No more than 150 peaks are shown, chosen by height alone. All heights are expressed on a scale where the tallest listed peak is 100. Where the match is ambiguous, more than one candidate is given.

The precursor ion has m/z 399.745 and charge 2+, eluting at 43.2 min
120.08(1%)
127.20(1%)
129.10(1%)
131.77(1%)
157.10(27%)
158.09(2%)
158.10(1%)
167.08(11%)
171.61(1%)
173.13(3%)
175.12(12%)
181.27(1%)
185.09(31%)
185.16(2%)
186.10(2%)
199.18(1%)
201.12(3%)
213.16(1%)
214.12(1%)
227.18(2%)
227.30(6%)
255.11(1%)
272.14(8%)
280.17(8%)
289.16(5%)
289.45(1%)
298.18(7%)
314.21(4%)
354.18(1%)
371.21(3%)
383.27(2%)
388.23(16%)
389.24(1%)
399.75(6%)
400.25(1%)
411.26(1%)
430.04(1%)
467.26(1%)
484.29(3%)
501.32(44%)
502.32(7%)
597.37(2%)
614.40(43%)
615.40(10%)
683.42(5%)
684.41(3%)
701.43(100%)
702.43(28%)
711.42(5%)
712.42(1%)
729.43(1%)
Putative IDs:
  PSIIVNR (prob. 0.70)
  PSILVNR (prob. 0.25)
Fragment annotation (top candidate): a2 (157.10) | y1-NH3 (158.09) | a2 isotope (158.10) | b2-H2O (167.08) | internal SI-CO (173.13) | y1 (175.12) | b2 (185.09) | internal IV-CO (185.16) | b2 isotope (186.10) | internal II-CO (199.18) | internal SI (201.12) | internal IV (213.16) | internal VN (214.12) | internal II (227.18) | y2-NH3 (272.14) | b3-H2O (280.17) | y2 (289.16) | b3 (298.18) | internal SII (314.21) | y3-NH3 (371.21) | a4 (383.27) | y3 (388.23) | y3 isotope (389.24) | p++ (399.75) | p++ isotope (400.25) | b4 (411.26) | y4-NH3 (484.29) | y4 (501.32) | y4 isotope (502.32) | y5-NH3 (597.37) | y5 (614.40) | y5 isotope (615.40) | y6-H2O (683.42) | y6-NH3 (684.41) | y6 (701.43) | y6 isotope (702.43)

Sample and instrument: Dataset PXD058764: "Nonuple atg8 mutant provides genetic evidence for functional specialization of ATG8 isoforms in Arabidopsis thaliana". In terms of species, the sample is from Arabidopsis thaliana. Sample conditions: strain: Col-0; material: seedlings, 7-day-old; extract: streptavidin pull-down of biotinylated proteins, on-bead trypsin digest. The protein sample was treated with trypsin for digestion. Note that the data were acquired on Orbitrap Exploris 480 with HCD fragmentation.